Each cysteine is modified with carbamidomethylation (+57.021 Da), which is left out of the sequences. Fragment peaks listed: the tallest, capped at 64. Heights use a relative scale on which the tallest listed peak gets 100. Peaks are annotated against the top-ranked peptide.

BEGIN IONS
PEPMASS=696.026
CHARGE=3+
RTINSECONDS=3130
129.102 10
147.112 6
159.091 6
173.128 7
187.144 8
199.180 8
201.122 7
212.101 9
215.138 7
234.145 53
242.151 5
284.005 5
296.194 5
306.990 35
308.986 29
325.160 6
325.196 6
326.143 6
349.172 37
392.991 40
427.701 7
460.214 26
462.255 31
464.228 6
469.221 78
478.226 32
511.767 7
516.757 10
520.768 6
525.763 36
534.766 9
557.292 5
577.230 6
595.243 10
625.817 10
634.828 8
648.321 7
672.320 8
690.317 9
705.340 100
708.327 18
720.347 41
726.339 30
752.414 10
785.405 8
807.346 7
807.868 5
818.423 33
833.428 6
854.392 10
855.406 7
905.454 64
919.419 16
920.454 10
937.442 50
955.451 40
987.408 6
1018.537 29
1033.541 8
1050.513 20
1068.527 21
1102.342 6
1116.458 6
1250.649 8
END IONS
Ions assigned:
* 147.112 = y1+ +K
* 234.145 = y2+ +S
* 349.172 = y3+ +N[+0.9840]
* 462.255 = y4+ +I
* 648.321 = y6+ +AD
* 705.340 = y7+ +G
* 818.423 = y8+ +L
* 905.454 = y9+ +S
* 1018.537 = y10+ +L
* 726.339 = b7+
* 854.392 = b8+ +Q
* 427.701 = b8++
* 955.451 = b9+ +T
* 478.226 = b9++
* 1068.527 = b10+ +L
* 534.766 = b10++
* 634.828 = b12++ +LS
* 129.102 = y1-H2O+
* 595.243 = b6-H2O+
* 708.327 = b7-H2O+
* 937.442 = b9-H2O+
* 469.221 = b9-H2O++
* 1050.513 = b10-H2O+
* 525.763 = b10-H2O++
* 1250.649 = b12-H2O+
* 625.817 = b12-H2O++
* 173.128 = LS-CO internal
* 187.144 = TI-CO internal
* 201.122 = LS internal
* 215.138 = TI internal
* 242.151 = IQ internal
* 326.143 = HTS internal
Sequences that fit: {"EGHTSTIQTLLSLGADIN[+0.9840]SK": "99%"}
Modified residues: deamidation on N18
Intensity explained: 68%
Backbone bonds with an ion: 12 of 19
Source protein: Ankyrin repeat domain-containing protein 16 (ANKRD16, Q6P6B7)
Location: 284-303
Measured neutral mass: 2085.056 Da

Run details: Species sampled: Homo sapiens. Enzyme used for proteolysis: trypsin. Peptides were fragmented with HCD.